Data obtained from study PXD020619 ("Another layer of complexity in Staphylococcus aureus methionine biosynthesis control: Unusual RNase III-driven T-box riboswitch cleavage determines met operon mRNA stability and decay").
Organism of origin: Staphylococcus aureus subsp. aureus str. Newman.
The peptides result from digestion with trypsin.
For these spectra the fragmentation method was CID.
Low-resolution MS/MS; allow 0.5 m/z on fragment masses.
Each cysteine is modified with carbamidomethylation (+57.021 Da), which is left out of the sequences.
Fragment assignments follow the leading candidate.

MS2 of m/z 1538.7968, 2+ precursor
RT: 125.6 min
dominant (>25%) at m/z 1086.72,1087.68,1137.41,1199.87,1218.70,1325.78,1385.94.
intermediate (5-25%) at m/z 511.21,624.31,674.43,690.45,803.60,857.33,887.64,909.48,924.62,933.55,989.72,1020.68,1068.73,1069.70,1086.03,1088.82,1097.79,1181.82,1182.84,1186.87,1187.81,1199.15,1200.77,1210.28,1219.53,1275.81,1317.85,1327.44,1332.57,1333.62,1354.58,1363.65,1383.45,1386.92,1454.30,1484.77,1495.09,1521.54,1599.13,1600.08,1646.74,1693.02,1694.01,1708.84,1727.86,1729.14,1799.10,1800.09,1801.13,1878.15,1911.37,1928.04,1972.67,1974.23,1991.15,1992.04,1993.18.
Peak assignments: 989.72 -> y8; 1086.72 -> y9 +P; 1199.87 -> y10 +L; 1385.94 -> y11 +W; 1599.13 -> y13 +NV; 1799.10 -> y15 +AE; 1878.15 -> b17; 1991.15 -> b18 +L; 1068.73 -> y9-H2O; 1069.70 -> y9-NH3; 1181.82 -> y10-H2O; 1182.84 -> y10-NH3; 1087.68 -> y9 isotope; 1200.77 -> y10 isotope; 1386.92 -> y11 isotope; 1600.08 -> y13 isotope; 1800.09 -> y15 isotope; 1992.04 -> b18 isotope
Possible sequences: {"VAAADTIYPFTQAENVWLPNK[+8.0142]NDIIEK[+8.0142]": "90%"}
Chemical formula: C128[13C]12H214N30[15N]4O43 | Calculated monoisotopic mass: 3075.5888 Da | Precursor error: -3.2 ppm | Explained intensity: 44% | Bond coverage: 6 of 26 | Precursor neutral mass: 3075.579 Da